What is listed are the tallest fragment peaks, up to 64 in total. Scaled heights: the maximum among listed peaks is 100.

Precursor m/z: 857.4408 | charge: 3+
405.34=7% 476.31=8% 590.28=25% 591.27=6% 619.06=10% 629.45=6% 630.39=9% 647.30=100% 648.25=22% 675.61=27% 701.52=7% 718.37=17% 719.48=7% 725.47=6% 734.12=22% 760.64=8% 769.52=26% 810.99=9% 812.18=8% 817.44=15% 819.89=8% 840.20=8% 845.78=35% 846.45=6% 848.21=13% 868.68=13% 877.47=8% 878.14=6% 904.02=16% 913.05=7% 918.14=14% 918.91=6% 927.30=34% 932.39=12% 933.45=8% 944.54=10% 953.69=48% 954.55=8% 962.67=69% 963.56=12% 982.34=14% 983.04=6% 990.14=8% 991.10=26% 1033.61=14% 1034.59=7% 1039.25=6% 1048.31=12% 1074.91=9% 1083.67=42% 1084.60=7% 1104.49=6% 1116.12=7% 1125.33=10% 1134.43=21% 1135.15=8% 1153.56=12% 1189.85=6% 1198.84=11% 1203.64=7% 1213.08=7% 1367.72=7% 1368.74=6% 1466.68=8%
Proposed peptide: AIQTTVHSDTVTIVATDVAGNATER 0.99
Theoretical neutral mass: 2569.2984 Da | Mass error: +0.9 ppm | Cleavages seen: 13 of 24 | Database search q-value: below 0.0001 | Order not shown by the fragments: A1-V11, T12-I13
Explained peaks: 647.30 y6, 962.67 b19^2, 953.69 b19-H2O^2, 1083.67 b22^2, 927.30 b18^2, 675.61 b13-H2O^2, 991.10 b20^2, 769.52 b15^2, 590.28 y5, 734.12 b14^2, 648.25 y6 M+1, 1134.43 b23^2, 718.37 y7, 817.44 y8, 918.14 b18-H2O^2, 1033.61 y10, 868.68 b17-H2O^2, 1153.56 b11, 932.39 y9, 1048.31 b21^2, 1198.84 b24^2, 619.06 b12-H2O^2, 810.99 b16-H2O^2, 630.39 y6-NH3, 760.64 b15-H2O^2, 877.47 b17^2, 819.89 b16^2, 476.31 y4, 1466.68 b14, 933.45 y9 M+1, 1367.72 b13, 719.48 y7 M+1, 1034.59 y10 M+1, 405.34 y3, 1203.64 y12, 591.27 y5 M+1, 1104.49 y11, 1368.74 b13 M+1

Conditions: Organisms in this study: Bathymodiolus thermophilus and Bathymodiolus azoricus. Sample conditions: material: gill tissue. Digestion enzyme: trypsin. Fragment tolerance: 0.5 m/z.